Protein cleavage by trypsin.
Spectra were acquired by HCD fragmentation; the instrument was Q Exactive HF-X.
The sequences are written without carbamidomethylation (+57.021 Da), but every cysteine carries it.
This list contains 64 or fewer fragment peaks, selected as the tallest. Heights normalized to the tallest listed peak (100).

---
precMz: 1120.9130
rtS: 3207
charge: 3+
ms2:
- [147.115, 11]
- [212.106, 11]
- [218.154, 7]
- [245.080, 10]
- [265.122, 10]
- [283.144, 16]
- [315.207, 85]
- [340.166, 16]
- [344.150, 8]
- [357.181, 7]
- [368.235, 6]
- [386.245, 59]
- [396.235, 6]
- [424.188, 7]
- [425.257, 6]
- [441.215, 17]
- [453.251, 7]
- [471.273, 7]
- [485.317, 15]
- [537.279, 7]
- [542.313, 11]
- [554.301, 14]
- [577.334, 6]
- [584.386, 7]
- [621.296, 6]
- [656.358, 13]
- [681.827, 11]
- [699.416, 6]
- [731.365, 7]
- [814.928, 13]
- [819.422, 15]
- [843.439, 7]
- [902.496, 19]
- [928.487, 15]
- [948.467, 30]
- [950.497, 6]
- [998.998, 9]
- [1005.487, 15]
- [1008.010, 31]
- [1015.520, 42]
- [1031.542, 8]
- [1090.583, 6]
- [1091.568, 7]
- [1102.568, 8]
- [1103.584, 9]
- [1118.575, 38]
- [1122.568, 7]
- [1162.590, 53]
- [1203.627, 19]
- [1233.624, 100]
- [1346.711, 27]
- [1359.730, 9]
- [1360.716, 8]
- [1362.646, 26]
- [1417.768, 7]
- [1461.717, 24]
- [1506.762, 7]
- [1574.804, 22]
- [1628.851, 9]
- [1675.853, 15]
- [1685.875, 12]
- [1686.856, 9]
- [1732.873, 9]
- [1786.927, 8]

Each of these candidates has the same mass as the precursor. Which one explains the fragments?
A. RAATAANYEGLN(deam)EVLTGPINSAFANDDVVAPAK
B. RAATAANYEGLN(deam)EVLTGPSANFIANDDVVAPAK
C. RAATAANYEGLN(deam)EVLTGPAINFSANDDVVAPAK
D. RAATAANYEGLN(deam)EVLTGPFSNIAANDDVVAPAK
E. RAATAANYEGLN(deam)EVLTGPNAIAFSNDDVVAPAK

The peptide is RAATAANYEGLN(deam)EVLTGPNAIAFSNDDVVAPAK (E).

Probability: 0.95
Fragment matches: y12 1233.624, y3 315.207, y4 386.245, y11 1162.590, y10 1015.520, b11 1118.575, b20++ 1008.010, b9 948.467, y13 1346.711, b13 1362.646, b14 1461.717, b15 1574.804, int(PNA) 283.144, int(GPNA) 340.166, y9 928.487, y5 485.317, b16 1675.853, b10 1005.487, b8 819.422, b7 656.358, y16++ 814.928, y17 1685.875, y1 147.115, b13++ 681.827, b6 542.313, int(PN) 212.106, int(N(deam)E) 245.080, y16 1628.851, b17 1732.873, b20-H2O++ 998.998, int(N(deam)EV) 344.150, y18 1786.927, y6 584.386, b22-NH3++ 1091.568, b5 471.273, y2 218.154, y17++ 843.439, b14++ 731.365, y4-H2O 368.235, a11 1090.583, y7 699.416